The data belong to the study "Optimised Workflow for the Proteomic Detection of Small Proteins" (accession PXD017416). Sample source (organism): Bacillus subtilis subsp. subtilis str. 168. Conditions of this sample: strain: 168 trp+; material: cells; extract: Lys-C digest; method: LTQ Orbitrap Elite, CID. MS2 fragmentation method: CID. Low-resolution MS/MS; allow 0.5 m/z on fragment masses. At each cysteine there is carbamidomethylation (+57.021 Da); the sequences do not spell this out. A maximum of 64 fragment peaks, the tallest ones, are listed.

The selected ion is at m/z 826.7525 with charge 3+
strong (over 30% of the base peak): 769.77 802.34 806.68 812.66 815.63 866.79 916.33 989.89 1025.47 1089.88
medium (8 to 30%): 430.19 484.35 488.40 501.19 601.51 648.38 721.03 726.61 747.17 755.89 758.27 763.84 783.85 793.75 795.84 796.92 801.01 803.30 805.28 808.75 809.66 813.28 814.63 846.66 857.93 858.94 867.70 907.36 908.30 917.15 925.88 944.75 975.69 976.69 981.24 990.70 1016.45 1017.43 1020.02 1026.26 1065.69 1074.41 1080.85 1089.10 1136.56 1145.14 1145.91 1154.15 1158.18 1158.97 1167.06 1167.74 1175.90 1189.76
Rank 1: (carb)-EEQAFVEGRVTTLENMIRNAK, 0.85
Modifications: carbamylation on the N-terminus | Formula: C104H172N32O36S | Theoretical neutral mass: 2477.2333 Da | Mass error: +1.0 ppm | Explained intensity: 40% | Source protein: Transcription elongation factor GreA (greA, P80240) | Residues: 56-76 | Taxon: Bacillus subtilis
Interpreted peaks: [(488.40, "y(4)"), (601.51, "y(5)"), (846.66, "y(7)"), (975.69, "y(8)"), (1189.76, "y(10)"), (802.34, "y(14)^2+"), (866.79, "y(15)^2+"), (916.33, "y(16)^2+"), (989.89, "y(17)^2+"), (1025.47, "y(18)^2+"), (769.77, "y(20)^3+"), (430.19, "b(3)"), (501.19, "b(4)"), (648.38, "b(5)"), (1074.41, "b(18)^2+"), (484.35, "b(4)-NH3"), (976.69, "y(8) iso1")]